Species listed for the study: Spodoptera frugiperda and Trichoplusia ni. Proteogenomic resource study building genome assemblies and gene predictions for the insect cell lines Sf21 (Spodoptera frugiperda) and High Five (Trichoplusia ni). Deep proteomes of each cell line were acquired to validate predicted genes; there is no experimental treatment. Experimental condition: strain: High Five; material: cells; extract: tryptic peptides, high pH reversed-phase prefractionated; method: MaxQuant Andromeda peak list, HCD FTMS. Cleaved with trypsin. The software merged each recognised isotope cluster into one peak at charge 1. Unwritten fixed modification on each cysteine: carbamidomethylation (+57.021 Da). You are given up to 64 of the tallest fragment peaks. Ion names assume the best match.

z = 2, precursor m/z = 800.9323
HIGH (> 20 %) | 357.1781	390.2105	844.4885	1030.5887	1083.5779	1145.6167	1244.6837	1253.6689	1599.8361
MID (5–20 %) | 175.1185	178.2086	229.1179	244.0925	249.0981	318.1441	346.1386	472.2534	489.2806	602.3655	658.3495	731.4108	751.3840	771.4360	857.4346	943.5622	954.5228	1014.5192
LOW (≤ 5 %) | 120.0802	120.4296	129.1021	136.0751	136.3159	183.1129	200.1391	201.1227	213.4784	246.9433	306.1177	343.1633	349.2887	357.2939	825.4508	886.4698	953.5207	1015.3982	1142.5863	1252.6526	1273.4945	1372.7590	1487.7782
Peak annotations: y11 = 1145.62, y8 = 844.49, y10 = 1030.59, y12 = 1244.68, y4 = 390.21, b3 = 357.18, y5-17 = 472.25, y7 = 731.41, y9 = 943.56, internal-DQ = 244.09, y6 = 602.37, y1 = 175.12, y5 = 489.28, b2 = 229.12, y13 = 1372.76, internal-DQV = 343.16, a2 = 201.12, y14 = 1487.78
Call: IDQVN[Deamidated]SVLELVGSAR
How sure: 99%
Precursor error: +2.0 ppm
Bonds covered: 12 of 14
Protein match: COP9 signalosome complex subunit 2 (LOC113497040, A0A7E5VVG9)
Position in protein: 403-417
Neutral mass: 1599.850 Da
Order taken from the database: G12-A14